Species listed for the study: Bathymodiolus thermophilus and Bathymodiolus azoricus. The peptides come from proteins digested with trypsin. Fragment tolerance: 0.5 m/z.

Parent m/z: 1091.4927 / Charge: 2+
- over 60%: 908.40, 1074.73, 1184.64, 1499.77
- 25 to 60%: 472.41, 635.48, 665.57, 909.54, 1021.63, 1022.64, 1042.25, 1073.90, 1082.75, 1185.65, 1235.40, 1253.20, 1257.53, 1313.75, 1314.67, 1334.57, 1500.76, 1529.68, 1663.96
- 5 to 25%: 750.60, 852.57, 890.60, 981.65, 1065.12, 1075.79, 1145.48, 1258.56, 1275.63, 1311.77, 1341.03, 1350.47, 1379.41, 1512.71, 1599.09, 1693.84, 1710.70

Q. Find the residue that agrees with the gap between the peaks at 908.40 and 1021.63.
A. The residue matching the gap of 113.23 is leucine or isoleucine (L/I), residue mass 113.08.

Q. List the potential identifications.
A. QNNYYWEYLGTDYPEVK (very strong)

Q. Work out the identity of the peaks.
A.
| m/z | ion |
|---|---|
| 472.41 | y4 |
| 635.48 | y5 |
| 750.60 | y6 or y12(2+) |
| 852.57 | b6-NH3 |
| 890.60 | y8-H2O |
| 908.40 | y8 |
| 909.54 | y8 isotope |
| 1021.63 | y9 |
| 1022.64 | y9 isotope |
| 1082.75 | precursor-H2O(2+) |
| 1184.64 | y10 |
| 1185.65 | y10 isotope |
| 1313.75 | y11 |
| 1314.67 | y11 isotope |
| 1499.77 | y12 |
| 1500.76 | y12 isotope |
| 1529.68 | b12-H2O |
| 1693.84 | b13-NH3 |
| 1710.70 | b13 |

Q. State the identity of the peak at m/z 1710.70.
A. The identity of the m/z 1710.70 peak is b13: the first 13 residues (QNNYYWEYLGTDY), charge 1+.